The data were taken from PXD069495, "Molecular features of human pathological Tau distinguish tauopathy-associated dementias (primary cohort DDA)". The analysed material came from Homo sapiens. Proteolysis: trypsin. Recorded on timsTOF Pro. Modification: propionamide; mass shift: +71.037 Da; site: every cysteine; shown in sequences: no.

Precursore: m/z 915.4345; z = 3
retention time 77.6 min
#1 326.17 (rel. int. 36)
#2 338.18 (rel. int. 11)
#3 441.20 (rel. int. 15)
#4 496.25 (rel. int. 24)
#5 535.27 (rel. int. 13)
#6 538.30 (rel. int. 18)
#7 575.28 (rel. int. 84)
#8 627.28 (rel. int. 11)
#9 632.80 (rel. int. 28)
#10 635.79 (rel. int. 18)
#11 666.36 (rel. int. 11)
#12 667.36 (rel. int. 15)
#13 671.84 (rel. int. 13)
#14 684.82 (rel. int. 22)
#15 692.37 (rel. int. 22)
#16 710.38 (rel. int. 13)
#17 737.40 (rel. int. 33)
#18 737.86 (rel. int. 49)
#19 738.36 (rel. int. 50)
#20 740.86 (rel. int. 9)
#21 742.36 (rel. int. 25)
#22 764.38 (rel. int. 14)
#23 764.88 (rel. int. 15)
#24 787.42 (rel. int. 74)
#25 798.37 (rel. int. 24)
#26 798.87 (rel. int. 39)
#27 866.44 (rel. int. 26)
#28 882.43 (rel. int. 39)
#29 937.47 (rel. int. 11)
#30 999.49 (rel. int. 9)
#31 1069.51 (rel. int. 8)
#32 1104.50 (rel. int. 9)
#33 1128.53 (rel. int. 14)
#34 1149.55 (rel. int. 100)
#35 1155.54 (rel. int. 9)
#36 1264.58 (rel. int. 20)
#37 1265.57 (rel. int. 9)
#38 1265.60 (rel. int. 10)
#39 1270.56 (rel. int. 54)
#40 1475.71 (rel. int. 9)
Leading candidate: THSAVTLGDWSDPLDPDAEAQTVYR (prob. 99%)
PTMs: none | Formula: C119H178N32O43 | Monoisotopic mass: 2743.2726 Da | Share of listed intensity explained: 73% | Measured neutral mass: 2743.282 Da | Order not fixed by the main ion series: T1-V5, T6-L7, G8-D9, W10-S11, P13-L14, P16-D17, T22-V23, Y24-R25
Ion assignments:
#1 326.17 (rel. int. 36) int. DPL
#2 338.18 (rel. int. 11) y2
#3 441.20 (rel. int. 15) int. DPLD
#4 496.25 (rel. int. 24) b5
#5 535.27 (rel. int. 13) n/a
#6 538.30 (rel. int. 18) y4
#7 575.28 (rel. int. 84) y10^2+
#8 627.28 (rel. int. 11) n/a
#9 632.80 (rel. int. 28) y11^2+
#10 635.79 (rel. int. 18) b12^2+
#11 666.36 (rel. int. 11) y5
#12 667.36 (rel. int. 15) n/a
#13 671.84 (rel. int. 13) n/a
#14 684.82 (rel. int. 22) n/a
#15 692.37 (rel. int. 22) b7-18
#16 710.38 (rel. int. 13) b7
#17 737.40 (rel. int. 33) y6
#18 737.86 (rel. int. 49) y13^2+
#19 738.36 (rel. int. 50) y13^2+ 13C
#20 740.86 (rel. int. 9) b14^2+
#21 742.36 (rel. int. 25) n/a
#22 764.38 (rel. int. 14) n/a
#23 764.88 (rel. int. 15) n/a
#24 787.42 (rel. int. 74) n/a
#25 798.37 (rel. int. 24) b15^2+
#26 798.87 (rel. int. 39) b15^2+ 13C
#27 866.44 (rel. int. 26) y7
#28 882.43 (rel. int. 39) b9
#29 937.47 (rel. int. 11) y8
#30 999.49 (rel. int. 9) n/a
#31 1069.51 (rel. int. 8) n/a
#32 1104.50 (rel. int. 9) n/a
#33 1128.53 (rel. int. 14) n/a
#34 1149.55 (rel. int. 100) y10
#35 1155.54 (rel. int. 9) b11
#36 1264.58 (rel. int. 20) y11
#37 1265.57 (rel. int. 9) n/a
#38 1265.60 (rel. int. 10) n/a
#39 1270.56 (rel. int. 54) b12
#40 1475.71 (rel. int. 9) n/a